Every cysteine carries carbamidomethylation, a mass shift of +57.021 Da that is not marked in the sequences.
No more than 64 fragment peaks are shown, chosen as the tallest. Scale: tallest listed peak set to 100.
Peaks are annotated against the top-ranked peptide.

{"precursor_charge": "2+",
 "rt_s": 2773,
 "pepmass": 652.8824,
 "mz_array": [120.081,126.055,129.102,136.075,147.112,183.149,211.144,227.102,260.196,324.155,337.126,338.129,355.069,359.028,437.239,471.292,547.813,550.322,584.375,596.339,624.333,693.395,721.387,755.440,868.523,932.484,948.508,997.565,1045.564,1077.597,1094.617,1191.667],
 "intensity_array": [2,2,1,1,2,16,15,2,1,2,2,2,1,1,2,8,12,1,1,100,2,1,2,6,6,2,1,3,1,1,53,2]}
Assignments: 129.102 = y1-H2O; 147.112 = y1; 183.149 = a2; 211.144 = b2; 227.102 = int(PE); 260.196 = y2; 324.155 = int(PPE); 437.239 = b4; 471.292 = y4; 547.813 = y10++; 550.322 = b5; 584.375 = y5; 596.339 = y11++; 624.333 = int(PELGNL); 693.395 = a7; 721.387 = b7; 755.440 = y7; 868.523 = y8; 997.565 = y9; 1045.564 = b10; 1077.597 = y10-NH3; 1094.617 = y10; 1191.667 = y11
Top hit: IPPELGNLPNLK
Est. probability: 0.99
Theoretical neutral mass: 1303.7500 Da
Precursor error: +0.2 ppm
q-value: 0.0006

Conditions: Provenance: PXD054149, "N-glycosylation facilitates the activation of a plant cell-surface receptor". Species sampled: Arabidopsis thaliana. Conditions of this sample: material: seedlings, MIK2-HA gel band; genotype: 35S::MIK2-HA overexpression; time: 2 weeks; medium: 1/2 MS plates; extract: anti-HA immunoprecipitation, in-gel trypsin digest. Proteins were subjected to digestion with trypsin. The spectra come from Orbitrap Fusion Lumos, and fragmentation was by HCD.